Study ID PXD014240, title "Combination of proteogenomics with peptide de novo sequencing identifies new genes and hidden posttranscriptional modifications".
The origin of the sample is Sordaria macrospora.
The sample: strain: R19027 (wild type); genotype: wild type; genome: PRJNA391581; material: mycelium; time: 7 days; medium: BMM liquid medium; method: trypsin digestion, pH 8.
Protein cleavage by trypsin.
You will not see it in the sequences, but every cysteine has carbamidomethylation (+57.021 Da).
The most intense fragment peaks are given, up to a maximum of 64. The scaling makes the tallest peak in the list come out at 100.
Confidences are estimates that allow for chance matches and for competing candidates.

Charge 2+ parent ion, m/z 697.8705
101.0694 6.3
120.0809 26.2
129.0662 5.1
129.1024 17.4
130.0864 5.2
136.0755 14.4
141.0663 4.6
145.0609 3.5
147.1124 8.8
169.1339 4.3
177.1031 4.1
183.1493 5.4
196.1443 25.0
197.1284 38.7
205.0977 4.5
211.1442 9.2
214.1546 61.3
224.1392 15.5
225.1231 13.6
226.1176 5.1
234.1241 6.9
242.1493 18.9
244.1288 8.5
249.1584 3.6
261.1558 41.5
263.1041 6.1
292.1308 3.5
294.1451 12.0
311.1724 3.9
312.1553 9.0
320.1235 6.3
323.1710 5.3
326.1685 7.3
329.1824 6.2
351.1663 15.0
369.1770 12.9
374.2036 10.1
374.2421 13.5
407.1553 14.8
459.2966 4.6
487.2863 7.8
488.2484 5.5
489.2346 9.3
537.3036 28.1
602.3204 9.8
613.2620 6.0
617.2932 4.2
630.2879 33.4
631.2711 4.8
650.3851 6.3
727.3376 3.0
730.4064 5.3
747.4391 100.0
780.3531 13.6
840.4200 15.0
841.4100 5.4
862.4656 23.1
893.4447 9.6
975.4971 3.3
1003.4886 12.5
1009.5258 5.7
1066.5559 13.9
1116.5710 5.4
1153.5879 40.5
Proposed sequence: QLSGFDPLYINK
Confidence: confident, 99%
Close rivals: nothing close
Modified residues: none
Calculated mass: 1393.7242 Da
Mass error: +1.6 ppm
Bond coverage: 10 of 11
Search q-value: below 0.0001
From protein: UDP-N-acetylglucosamine diphosphorylase (SMACR_12608, A0A8S9A7S6)
Location: 46-57
Taxon: Sordaria macrospora
Order not shown by the fragments: Q1-L2
What each peak is: {"101.0694": "a(1)", "120.0809": "immonium F", "129.1024": "y(1)-H2O", "130.0864": "y(1)-NH3", "136.0755": "immonium Y", "145.0609": "internal SG", "147.1124": "y(1)", "177.1031": "internal GF-CO", "183.1493": "internal PL-CO", "205.0977": "internal GF", "211.1442": "internal PL", "214.1546": "a(2)", "224.1392": "b(2)-H2O", "225.1231": "b(2)-NH3", "242.1493": "b(2)", "244.1288": "y(2)-NH3", "261.1558": "y(2)", "263.1041": "internal FD", "292.1308": "internal SGF", "311.1724": "b(3)-H2O", "312.1553": "b(3)-NH3", "320.1235": "internal GFD", "326.1685": "internal DPL", "329.1824": "b(3)", "369.1770": "b(4)-NH3", "374.2421": "y(3)", "407.1553": "internal SGFD", "489.2346": "internal DPLY", "537.3036": "y(4)", "630.2879": "b(6)-H2O", "631.2711": "b(6)-NH3", "650.3851": "y(5)", "727.3376": "b(7)-H2O", "730.4064": "y(6)-NH3", "747.4391": "y(6)", "840.4200": "b(8)-H2O", "841.4100": "b(8)-NH3", "862.4656": "y(7)", "1003.4886": "b(9)-H2O", "1009.5258": "y(8)", "1066.5559": "y(9)", "1116.5710": "b(10)-H2O", "1153.5879": "y(10)"}